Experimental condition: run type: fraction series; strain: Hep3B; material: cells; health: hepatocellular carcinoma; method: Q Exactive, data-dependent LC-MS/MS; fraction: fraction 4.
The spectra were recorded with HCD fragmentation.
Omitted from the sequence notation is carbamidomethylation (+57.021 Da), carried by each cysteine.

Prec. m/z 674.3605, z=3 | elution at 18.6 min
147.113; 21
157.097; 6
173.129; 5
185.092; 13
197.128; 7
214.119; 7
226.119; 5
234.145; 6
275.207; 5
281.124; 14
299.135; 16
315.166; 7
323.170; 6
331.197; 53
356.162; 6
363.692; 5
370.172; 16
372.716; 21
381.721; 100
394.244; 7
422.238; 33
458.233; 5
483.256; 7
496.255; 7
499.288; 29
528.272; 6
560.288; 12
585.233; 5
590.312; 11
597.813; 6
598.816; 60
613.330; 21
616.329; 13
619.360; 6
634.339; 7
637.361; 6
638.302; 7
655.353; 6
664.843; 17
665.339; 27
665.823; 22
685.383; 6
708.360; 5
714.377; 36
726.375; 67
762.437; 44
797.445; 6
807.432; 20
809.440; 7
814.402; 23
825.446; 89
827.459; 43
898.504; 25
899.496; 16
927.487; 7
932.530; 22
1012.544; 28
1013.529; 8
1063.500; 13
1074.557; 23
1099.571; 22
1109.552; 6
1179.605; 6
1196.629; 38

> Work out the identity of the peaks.
y1 +K at 147.11 | y2 +S at 234.15 | y3 +P at 331.20 | y5 +PA at 499.29 | y6 +N at 613.33 | y7 +T at 714.38 | y8 +L at 827.46 | y9 +A at 898.50 | y10 +N at 1012.54 | y11 +S at 1099.57 | y12 +P at 1196.63 | y12++ at 598.82 | y17++ at 809.44 | b8 at 726.38 | b8++ at 363.69 | b9 +V at 825.45 | b13++ at 597.81 | y3-H2O++ at 157.10 | y12-NH3 at 1179.61 | b5-H2O at 483.26 | b8-H2O at 708.36 | b9-H2O at 807.43 | internal-PS at 185.09 | internal-VP at 197.13 | internal-PGA at 226.12 | internal-PSN-H2O at 281.12 | internal-PSN at 299.14 | internal-PPGA at 323.17 | internal-PSNA at 370.17 | internal-PPGAV at 422.24

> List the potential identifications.
TSSKPPGAVPSNALTNPAPSK
Probability correct: 99%
Other candidates: none found

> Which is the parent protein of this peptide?
Mitochondrial antiviral-signaling protein (MAVS, Q7Z434), residues 328 to 348.